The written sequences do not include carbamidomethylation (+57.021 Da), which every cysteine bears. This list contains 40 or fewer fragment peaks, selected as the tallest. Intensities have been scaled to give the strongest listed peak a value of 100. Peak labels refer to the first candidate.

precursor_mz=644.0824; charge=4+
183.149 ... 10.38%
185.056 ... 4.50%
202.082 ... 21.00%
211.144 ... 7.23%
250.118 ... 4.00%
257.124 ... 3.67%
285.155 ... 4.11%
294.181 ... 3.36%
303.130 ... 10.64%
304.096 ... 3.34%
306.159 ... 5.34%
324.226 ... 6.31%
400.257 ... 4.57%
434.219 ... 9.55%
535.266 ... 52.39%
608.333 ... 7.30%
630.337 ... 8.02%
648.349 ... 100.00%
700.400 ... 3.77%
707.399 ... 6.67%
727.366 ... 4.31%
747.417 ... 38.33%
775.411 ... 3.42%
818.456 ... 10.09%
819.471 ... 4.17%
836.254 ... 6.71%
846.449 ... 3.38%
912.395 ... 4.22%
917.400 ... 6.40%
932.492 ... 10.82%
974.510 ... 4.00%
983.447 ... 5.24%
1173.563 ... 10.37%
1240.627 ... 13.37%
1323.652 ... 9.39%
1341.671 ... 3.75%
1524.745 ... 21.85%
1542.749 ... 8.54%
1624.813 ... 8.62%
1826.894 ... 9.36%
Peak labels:
  183.149 PI-CO internal
  185.056 b2-NH3
  202.082 b2
  211.144 PI internal
  285.155 VNA internal
  303.130 b3
  304.096 MGD internal
  306.159 y2
  324.226 PIL internal
  434.219 y3
  535.266 y4
  630.337 y5-H2O
  648.349 y5
  747.417 y6
  818.456 y7
  932.492 y8
  1524.745 b15-H2O
  1542.749 b15
  1826.894 b18
Peptide: SNTPILVDGKDVMGDVNAVLTQMR
How sure: 90%
Theoretical neutral mass: 2572.2989 Da
Mass error: +0.6 ppm
Explained intensity: 74%
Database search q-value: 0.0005
Taxon: Nematostella vectensis
Neutral mass: 2572.300 Da

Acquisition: The biological material was derived from Nematostella vectensis. The peptides result from digestion with trypsin. Spectra were acquired on Q Exactive. The software merged each recognised isotope cluster into one peak at charge 1.